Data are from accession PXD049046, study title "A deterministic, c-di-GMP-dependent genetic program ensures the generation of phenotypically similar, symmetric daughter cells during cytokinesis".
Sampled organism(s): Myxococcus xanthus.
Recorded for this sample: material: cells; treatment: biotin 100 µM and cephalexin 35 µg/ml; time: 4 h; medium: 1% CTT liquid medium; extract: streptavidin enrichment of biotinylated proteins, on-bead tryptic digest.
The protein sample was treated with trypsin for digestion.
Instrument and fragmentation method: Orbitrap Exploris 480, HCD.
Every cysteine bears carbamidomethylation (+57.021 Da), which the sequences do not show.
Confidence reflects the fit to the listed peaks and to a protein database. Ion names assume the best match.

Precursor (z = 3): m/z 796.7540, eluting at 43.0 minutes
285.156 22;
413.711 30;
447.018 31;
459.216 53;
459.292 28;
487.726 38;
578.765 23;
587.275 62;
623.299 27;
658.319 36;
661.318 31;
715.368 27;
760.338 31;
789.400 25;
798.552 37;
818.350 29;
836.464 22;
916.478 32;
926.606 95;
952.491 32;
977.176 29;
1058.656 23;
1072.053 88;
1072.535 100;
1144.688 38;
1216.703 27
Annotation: y5 = 459.292; y8 +LLL = 798.552; y10 +GA = 926.606; y12 +SM = 1144.688; b6 = 658.319; b7 +C = 818.350; internal VGQ = 285.156
Matches:
- CPVSTICVGQAASMGALLLLAGAK (90%)
Modifications: only the fixed ones | Elemental formula: C102H178N28O31S3 | Theoretical neutral mass: 2387.2375 Da | Mass error: +1.1 ppm | Matched intensity: 28% | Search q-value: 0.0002 | Protein match: ATP-dependent Clp protease proteolytic subunit 2 (clpP2, O30612) | Protein's organism: Myxococcus xanthus | Stretches of unproven order: C1-I6, V8-A12, S13-M14, G15-A16, L20-K24